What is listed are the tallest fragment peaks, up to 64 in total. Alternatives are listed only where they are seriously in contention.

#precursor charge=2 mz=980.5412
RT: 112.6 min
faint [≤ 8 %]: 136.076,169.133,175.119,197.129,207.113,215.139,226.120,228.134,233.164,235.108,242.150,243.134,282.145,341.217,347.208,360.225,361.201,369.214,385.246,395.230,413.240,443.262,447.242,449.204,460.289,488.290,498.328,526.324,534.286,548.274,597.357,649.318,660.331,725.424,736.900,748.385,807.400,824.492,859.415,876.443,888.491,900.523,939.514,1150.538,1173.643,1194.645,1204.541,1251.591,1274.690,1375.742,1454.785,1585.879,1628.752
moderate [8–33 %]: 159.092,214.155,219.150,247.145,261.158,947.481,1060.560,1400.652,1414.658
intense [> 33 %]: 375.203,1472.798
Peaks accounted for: 261.158: y3 | 360.225: y4 | 534.286: y6 | 649.318: y7 | 748.385: y8 | 876.443: y9 | 947.481: y10 | 1060.560: y11 | 1173.643: y12 | 1274.690: y13 | 1375.742: y14 | 1472.798: y15 | 736.900: y15(2+) | 1585.879: y16 | 247.145: b2 | 375.203: b3 | 488.290: b4 | 900.523: b8 | 859.415: y9-17 | 1454.785: y15-18 | 219.150: a2 | 347.208: a3 | 197.129: internal TL-18 | 214.155: internal QI-28 | 215.139: internal TL | 228.134: internal VQ | 242.150: internal QI | 341.217: internal VQI | 413.240: internal IPTT | 526.324: internal PTTLL | 597.357: internal PTTLLA
Match: FVQIPTTLLAQVDSSVGGK
P(correct): 0.99
Modified residues: none
Chemical formula: C88H146N22O28
Theoretical neutral mass: 1959.0677 Da
Error: +0.1 ppm
Bond coverage: 14 of 18
Probable second peptide in the scan: SFVDVYTDDLFGAEIDR/2 at m/z 981.46, with 175.119: y1 | 235.108: b2 | 449.204: b4 | 548.274: b5 | 660.331: y6 | 807.400: y7 | 1150.538: y10 | 1251.591: y11 | 1414.658: y12 | 1628.752: y14

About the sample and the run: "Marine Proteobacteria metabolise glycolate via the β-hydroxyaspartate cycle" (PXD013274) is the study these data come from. Species: Paracoccus denitrificans PD1222. Experimental condition: strain: PD1222; material: cells; time: mid-exponential phase; extract: SDS lysate, tryptic peptides (SP3). Peptides were generated by digestion with trypsin. MS used: Q Exactive.